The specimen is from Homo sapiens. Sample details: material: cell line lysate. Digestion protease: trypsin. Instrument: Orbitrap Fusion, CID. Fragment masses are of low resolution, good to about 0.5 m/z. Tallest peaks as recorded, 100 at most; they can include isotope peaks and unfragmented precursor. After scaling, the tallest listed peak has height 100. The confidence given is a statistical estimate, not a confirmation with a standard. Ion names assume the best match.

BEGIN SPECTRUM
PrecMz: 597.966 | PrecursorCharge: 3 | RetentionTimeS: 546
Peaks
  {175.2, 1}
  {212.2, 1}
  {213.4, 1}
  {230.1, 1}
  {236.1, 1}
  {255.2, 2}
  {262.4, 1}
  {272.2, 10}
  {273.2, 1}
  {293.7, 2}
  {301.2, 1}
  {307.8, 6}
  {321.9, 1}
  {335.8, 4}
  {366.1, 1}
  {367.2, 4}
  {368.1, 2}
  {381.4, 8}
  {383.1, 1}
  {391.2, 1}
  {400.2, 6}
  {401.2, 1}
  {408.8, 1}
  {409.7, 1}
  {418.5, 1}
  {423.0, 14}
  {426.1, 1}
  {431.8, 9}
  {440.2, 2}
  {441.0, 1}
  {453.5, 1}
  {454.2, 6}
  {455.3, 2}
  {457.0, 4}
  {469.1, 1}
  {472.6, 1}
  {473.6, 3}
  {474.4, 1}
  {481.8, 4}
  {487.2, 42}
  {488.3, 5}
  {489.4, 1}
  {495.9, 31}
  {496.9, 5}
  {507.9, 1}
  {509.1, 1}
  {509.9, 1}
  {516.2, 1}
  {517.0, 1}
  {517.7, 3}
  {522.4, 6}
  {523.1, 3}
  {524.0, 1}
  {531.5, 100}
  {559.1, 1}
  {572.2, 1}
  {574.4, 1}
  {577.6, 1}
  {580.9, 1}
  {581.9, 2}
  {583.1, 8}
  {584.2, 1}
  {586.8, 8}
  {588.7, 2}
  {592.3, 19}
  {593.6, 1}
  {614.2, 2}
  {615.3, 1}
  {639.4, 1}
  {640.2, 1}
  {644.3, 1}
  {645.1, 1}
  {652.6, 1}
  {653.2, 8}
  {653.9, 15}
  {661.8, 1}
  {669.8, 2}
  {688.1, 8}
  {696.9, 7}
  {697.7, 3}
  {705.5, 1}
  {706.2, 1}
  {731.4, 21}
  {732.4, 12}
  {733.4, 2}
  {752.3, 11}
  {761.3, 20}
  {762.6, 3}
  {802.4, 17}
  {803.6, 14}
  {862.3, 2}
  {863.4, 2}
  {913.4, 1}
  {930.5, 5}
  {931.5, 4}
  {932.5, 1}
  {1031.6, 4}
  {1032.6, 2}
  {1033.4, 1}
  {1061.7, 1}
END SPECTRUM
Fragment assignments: y2 (272.2); b3^2+ (307.8); b4^2+ (381.4); y3 (400.2); y3 iso1 (401.2); b5^2+ (431.8); b2 (454.2); b2 iso1 (455.3); y4 (487.2); y4 iso1 (488.3); b6^2+ (495.9); b7-H2O^2+ (522.4); b7^2+ (531.5); precursor-H2O^3+ (592.3); b3 (614.2); b3 iso1 (615.3); b9^2+ (653.2); b10-H2O^2+ or b10-NH3^2+ (688.1); b10^2+ (696.9); y6 (731.4); y6 iso1 (732.4); b11-H2O^2+ or b11-NH3^2+ (752.3); b4 (761.3); y7 (802.4); b5 (862.3); y8 (930.5); y8 iso1 (931.5); y9 (1031.6); y9 iso1 (1032.6)
Likeliest peptide: (+229.16)-SHC(+57.02)FTQAMLSQPR
Reliability: high, 99%
PTMs: a TMT 6/10/11-plex tag on the N-terminus and carbamidomethylation on C3
Elemental formula: C73[13C]4H123N22[15N]O22S2
Monoisotopic mass: 1790.8759 Da
Cleavages seen: 9 of 12
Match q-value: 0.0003
Neutral mass: 1790.876 Da